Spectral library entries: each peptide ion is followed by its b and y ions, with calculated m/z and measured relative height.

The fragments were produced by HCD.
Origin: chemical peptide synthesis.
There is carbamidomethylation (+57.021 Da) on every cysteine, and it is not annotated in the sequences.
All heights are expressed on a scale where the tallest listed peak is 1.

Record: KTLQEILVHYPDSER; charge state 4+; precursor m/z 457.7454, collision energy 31
175.1190 = 0.154 "y1+"
230.1499 = 0.049 "b2+"
236.1499 = 0.027 "b4++"
300.6712 = 0.053 "b5++"
302.1403 = 0.076 "y5++"
304.1616 = 0.028 "y2+"
343.2340 = 0.121 "b3+"
357.2133 = 0.019 "b6++"
372.5208 = 0.033 "y9+++"
383.6719 = 0.022 "y6++"
391.1936 = 0.293 "y3+"
409.2362 = 0.043 "b10+++"
452.2014 = 0.849 "y7++"
471.2926 = 0.134 "b4+"
501.7356 = 0.314 "y8++"
506.2205 = 0.061 "y4+"
558.2776 = 0.579 "y9++"
567.2932 = 0.025 "y14+++"
600.3351 = 0.583 "b5+"
603.2733 = 1.000 "y5+"
613.3506 = 0.013 "b10++"
614.8196 = 0.151 "y10++"
679.3409 = 0.067 "y11++"
713.4192 = 0.093 "b6+"
766.3366 = 0.589 "y6+"
903.3955 = 0.227 "y7+"
1002.4639 = 0.037 "y8+"

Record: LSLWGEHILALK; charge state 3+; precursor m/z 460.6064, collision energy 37
147.1128 = 1.000 "y1+"
201.1234 = 0.790 "b2+"
260.1969 = 0.507 "y2+"
331.2340 = 0.306 "y3+"
347.7342 = 0.171 "y6++"
440.7662 = 0.330 "y8++"
444.3181 = 0.473 "y4+"
525.2925 = 0.389 "b9++"
533.8058 = 0.273 "y9++"
557.4021 = 0.349 "y5+"
694.4610 = 0.388 "y6+"
880.5251 = 0.867 "y8+"
936.4938 = 0.115 "b8+"
1066.6044 = 0.300 "y9+"

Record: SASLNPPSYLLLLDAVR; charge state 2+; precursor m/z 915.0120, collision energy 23
159.0764 = 0.027 "b2+"
175.1190 = 0.033 "y1+"
246.1084 = 0.114 "b3+"
359.1925 = 0.092 "b4+"
460.2514 = 0.082 "y4+"
473.2354 = 0.445 "b5+"
570.2882 = 0.066 "b6+"
573.3355 = 0.046 "y5+"
678.8979 = 1.000 "y12++"
686.4196 = 0.061 "y6+"
735.9194 = 0.122 "y13++"
799.5036 = 0.068 "y7+"
835.9774 = 0.042 "y15++"
912.5877 = 0.048 "y8+"
1259.7358 = 0.136 "y11+"
1356.7886 = 0.803 "y12+"
1470.8315 = 0.115 "y13+"

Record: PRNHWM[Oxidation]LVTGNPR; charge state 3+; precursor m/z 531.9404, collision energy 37
175.1190 = 0.059 "y1+"
253.1351 = 0.052 "b4++"
254.1611 = 0.072 "b2+"
272.1717 = 0.119 "y2+"
346.1748 = 0.364 "b5++"
368.2041 = 0.078 "b3+"
386.2146 = 0.039 "y3+"
419.6925 = 0.690 "b6++"
443.2361 = 0.275 "y4+"
476.2345 = 0.177 "b7++"
505.2630 = 0.838 "b4+"
525.7687 = 0.011 "b8++"
544.2838 = 1.000 "y5+"
545.2791 = 0.217 "y9++"
643.3522 = 0.608 "y6+"
691.3423 = 0.082 "b5+"
756.4363 = 0.505 "y7+"
838.3777 = 0.053 "b6+"
903.4717 = 0.058 "y8+"

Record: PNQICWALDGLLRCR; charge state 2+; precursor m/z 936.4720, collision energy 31
175.1190 = 0.088 "y1+"
212.1030 = 0.073 "b2+"
335.1496 = 0.041 "y2+"
340.1616 = 0.253 "b3+"
453.2456 = 0.137 "b4+"
613.2762 = 0.096 "b5+"
630.3375 = 0.023 "y10++"
766.8948 = 0.027 "y12++"
774.4403 = 1.000 "y6+"
799.3556 = 0.055 "b6+"
830.9241 = 0.041 "y13++"
870.3927 = 0.058 "b7+"
887.9456 = 0.043 "y14++"
889.4672 = 0.041 "y7+"
983.4767 = 0.043 "b8+"
1002.5513 = 0.017 "y8+"
1073.5884 = 0.037 "y9+"
1098.5037 = 0.423 "b9+"
1259.6677 = 0.022 "y10+"
1419.6984 = 0.019 "y11+"

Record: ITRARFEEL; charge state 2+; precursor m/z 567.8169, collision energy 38
132.1019 = 0.064 "y1+"
215.1390 = 0.030 "b2+"
261.1445 = 0.007 "y2+"
299.6928 = 0.063 "b5++"
371.2401 = 0.023 "b3+"
373.2270 = 0.010 "b6++"
437.7483 = 0.096 "b7++"
442.2773 = 0.007 "b4+"
460.7511 = 0.017 "y7++"
502.2696 = 0.104 "b8++"
511.2749 = 1.000 "y8++"
693.3566 = 0.015 "y5+"
764.3937 = 0.073 "y6+"
920.4948 = 0.005 "y7+"
1021.5425 = 0.005 "y8+"

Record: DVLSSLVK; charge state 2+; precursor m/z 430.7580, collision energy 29
147.1128 = 0.081 "y1+"
215.1026 = 0.311 "b2+"
246.1812 = 0.127 "y2+"
323.7103 = 0.005 "y6++"
328.1867 = 0.019 "b3+"
359.2653 = 0.027 "y3+"
373.2445 = 0.044 "y7++"
446.2973 = 0.082 "y4+"
533.3293 = 0.380 "y5+"
646.4134 = 1.000 "y6+"